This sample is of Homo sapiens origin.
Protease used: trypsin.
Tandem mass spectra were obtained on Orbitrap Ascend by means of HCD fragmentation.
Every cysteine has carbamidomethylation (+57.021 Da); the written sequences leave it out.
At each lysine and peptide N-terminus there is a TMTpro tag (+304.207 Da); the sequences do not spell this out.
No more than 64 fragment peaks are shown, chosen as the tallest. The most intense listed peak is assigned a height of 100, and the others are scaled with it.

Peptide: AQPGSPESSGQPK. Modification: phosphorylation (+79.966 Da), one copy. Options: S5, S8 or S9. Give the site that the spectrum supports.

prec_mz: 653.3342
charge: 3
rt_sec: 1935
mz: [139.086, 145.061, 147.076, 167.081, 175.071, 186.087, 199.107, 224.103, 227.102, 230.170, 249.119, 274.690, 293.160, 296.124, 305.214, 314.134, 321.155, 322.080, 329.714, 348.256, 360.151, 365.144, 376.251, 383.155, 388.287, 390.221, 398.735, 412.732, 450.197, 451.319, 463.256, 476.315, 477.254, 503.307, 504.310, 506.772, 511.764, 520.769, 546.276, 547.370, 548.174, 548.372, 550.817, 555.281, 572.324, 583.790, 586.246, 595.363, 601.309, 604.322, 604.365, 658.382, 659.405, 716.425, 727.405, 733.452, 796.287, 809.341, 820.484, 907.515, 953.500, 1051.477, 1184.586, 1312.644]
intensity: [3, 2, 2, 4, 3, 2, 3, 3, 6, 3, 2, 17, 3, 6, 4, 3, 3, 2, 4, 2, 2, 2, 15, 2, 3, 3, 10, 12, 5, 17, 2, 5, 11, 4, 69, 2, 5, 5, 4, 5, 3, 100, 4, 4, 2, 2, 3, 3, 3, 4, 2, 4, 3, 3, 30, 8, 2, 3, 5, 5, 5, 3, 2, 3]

Assigned site S5: AQPGS(+79.97)PESSGQPK. It is S5, and not S8, that fits y6+ at 907.515 and b7+ at 1051.477. Agreement with y5+ at 820.484, y6+ at 907.515 and b7+ at 1051.477 is found for S5 but not for S9.

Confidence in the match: firm
Peaks accounted for: 548.37 -> y2+ | 504.31 -> b2+ | 727.41 -> b5-H3PO4+ | 274.69 -> y2++ | 451.32 -> y1+ | 376.25 -> b1+ | 733.45 -> y4+ | 296.12 -> PES-H2O internal | 227.10 -> PE internal | 953.50 -> b7-H3PO4+ | 820.48 -> y5+ | 907.52 -> y6+ | 476.32 -> a2+ | 658.38 -> b4+ | 305.21 -> tag ion | 1051.48 -> b7+ | 314.13 -> PES internal | 175.07 -> SS internal | 199.11 -> PE-CO internal | 659.41 -> y3-NH3+ | 548.17 -> PGS(+79.97)PE internal | 1312.64 -> b11-H3PO4+ | 586.25 -> PESSGQ internal | 716.43 -> y4-NH3+ | 186.09 -> GQ internal | 145.06 -> SG internal | 360.15 -> SSGQ internal | 1184.59 -> b10-H3PO4+ | 147.08 -> SS-CO internal | 322.08 -> PGS(+79.97) internal | 348.26 -> a1+